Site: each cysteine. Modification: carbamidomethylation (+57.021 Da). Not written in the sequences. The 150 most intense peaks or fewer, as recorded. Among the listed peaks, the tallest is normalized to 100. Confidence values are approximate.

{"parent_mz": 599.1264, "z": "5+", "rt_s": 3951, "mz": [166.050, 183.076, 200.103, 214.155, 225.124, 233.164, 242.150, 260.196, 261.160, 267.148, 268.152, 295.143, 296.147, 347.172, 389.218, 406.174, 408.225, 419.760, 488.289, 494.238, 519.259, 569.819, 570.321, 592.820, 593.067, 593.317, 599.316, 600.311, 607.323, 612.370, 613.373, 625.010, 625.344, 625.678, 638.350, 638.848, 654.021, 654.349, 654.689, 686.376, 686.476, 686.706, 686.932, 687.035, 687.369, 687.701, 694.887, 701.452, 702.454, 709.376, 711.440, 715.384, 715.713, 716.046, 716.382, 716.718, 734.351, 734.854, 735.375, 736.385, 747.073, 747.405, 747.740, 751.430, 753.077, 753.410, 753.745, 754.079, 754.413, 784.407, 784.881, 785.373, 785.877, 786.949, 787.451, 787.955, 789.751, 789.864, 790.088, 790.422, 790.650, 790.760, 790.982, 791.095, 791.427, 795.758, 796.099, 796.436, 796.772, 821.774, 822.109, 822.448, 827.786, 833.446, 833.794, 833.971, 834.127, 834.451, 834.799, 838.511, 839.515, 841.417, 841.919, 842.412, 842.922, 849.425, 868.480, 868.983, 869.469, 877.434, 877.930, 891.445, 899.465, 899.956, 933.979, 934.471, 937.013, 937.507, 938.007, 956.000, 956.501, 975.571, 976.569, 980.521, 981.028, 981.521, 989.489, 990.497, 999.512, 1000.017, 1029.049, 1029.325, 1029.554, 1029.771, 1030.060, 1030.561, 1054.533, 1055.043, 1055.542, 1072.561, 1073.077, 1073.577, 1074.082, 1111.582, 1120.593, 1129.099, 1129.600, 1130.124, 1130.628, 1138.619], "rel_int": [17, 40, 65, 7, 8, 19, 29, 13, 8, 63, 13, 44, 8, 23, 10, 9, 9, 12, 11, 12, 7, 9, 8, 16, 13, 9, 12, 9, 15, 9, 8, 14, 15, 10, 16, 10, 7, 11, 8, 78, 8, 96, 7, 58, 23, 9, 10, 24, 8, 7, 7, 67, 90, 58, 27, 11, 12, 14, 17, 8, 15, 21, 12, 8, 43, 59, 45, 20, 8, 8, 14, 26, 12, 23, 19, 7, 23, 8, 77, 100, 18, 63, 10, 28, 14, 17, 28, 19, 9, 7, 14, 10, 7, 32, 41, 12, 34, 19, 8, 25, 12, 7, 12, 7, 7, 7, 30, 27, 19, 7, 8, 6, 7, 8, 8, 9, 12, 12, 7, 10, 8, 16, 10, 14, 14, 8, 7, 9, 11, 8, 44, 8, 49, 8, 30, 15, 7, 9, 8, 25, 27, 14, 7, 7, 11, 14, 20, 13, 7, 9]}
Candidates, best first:
#1 AQFFLQLSPSHYALLHYHHGAVTLLK [firm, 99%]
Molecular formula: C143H211N37O34
Error: +1.2 ppm
Protein match: ER membrane protein complex subunit 1 (Emc1, Q8C7X2)
Position in protein: 290-315
Protein's organism: Mus musculus
Observed mass: 2990.596 Da
Fragment assignments: 260.196 -> y2 | 701.452 -> y7 | 838.511 -> y8 | 419.760 -> y8²⁺ | 975.571 -> y9 | 488.289 -> y9²⁺ | 1138.619 -> y10 | 569.819 -> y10²⁺ | 638.350 -> y11²⁺ | 694.887 -> y12²⁺ | 751.430 -> y13²⁺ | 786.949 -> y14²⁺ | 868.480 -> y15²⁺ | 937.013 -> y16²⁺ | 625.010 -> y16³⁺ | 980.521 -> y17²⁺ | 654.021 -> y17³⁺ | 1029.049 -> y18²⁺ | 686.376 -> y18³⁺ | 1072.561 -> y19²⁺ | 715.384 -> y19³⁺ | 1129.099 -> y20²⁺ | 753.077 -> y20³⁺ | 795.758 -> y21³⁺ | 833.446 -> y22³⁺ | 200.103 -> b2 | 347.172 -> b3 | 494.238 -> b4 | 607.323 -> b5 | 735.375 -> b6 | 1120.593 -> y20-NH3²⁺ | 183.076 -> b2-NH3 | 214.155 -> int(LQ-CO) | 233.164 -> int(FL-CO) | 242.150 -> int(LQ) | 261.160 -> int(FL) | 267.148 -> int(FF-CO) | 295.143 -> int(FF) | 389.218 -> int(FLQ) | 408.225 -> int(FFL) | 268.152 -> int(FF-CO) iso1 | 296.147 -> int(FF) iso1 | 570.321 -> y10²⁺ iso1 | 625.344 -> y16³⁺ iso1 | 625.678 -> y16³⁺ iso2 | 638.848 -> y11²⁺ iso1 | 654.349 -> y17³⁺ iso1 | 654.689 -> y17³⁺ iso2 | 686.706 -> y18³⁺ iso1 | 687.035 -> y18³⁺ iso2 | 687.369 -> y18³⁺ iso3 | 702.454 -> y7 iso1 | 715.713 -> y19³⁺ iso1 | 716.046 -> y19³⁺ iso2 | 716.382 -> y19³⁺ iso3 | 736.385 -> b6 iso1 | 753.410 -> y20³⁺ iso1 | 753.745 -> y20³⁺ iso2 | 754.079 -> y20³⁺ iso3 | 787.451 -> y14²⁺ iso1 | 787.955 -> y14²⁺ iso2 | 796.099 -> y21³⁺ iso1 | 796.436 -> y21³⁺ iso2 | 796.772 -> y21³⁺ iso3 | 839.515 -> y8 iso1 | 868.983 -> y15²⁺ iso1 | 937.507 -> y16²⁺ iso1 | 938.007 -> y16²⁺ iso2 | 976.569 -> y9 iso1 | 981.028 -> y17²⁺ iso1 | 981.521 -> y17²⁺ iso2 | 1029.554 -> y18²⁺ iso1 | 1030.060 -> y18²⁺ iso2 | 1030.561 -> y18²⁺ iso3 | 1129.600 -> y20²⁺ iso1

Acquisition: The sample was obtained from Mus musculus. Proteins were subjected to digestion with trypsin. Which instrument and fragmentation? Orbitrap Fusion Lumos and HCD.